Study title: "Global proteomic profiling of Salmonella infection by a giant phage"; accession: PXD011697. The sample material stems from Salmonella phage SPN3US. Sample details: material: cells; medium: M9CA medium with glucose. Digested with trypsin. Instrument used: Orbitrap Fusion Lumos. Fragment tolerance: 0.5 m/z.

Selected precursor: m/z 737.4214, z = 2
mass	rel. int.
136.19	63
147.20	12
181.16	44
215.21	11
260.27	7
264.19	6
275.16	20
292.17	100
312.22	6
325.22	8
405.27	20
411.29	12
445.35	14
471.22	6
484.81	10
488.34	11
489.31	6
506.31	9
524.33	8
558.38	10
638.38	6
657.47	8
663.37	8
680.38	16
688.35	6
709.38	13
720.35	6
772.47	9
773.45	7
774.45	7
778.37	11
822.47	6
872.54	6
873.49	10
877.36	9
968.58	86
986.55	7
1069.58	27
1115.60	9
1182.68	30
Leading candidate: YQLTPVDVINAIK (99%)
Intensity explained: 58%; Bond coverage: 9 of 12
Matched peaks: 147.20 y1, 260.27 y2, 445.35 y4, 558.38 y5, 657.47 y6, 772.47 y7, 968.58 y9, 484.81 y9^2, 1069.58 y10, 1182.68 y11, 292.17 b2, 405.27 b3, 506.31 b4, 275.16 b2-NH3, 488.34 b4-H2O, 264.19 a2, 1115.60 a10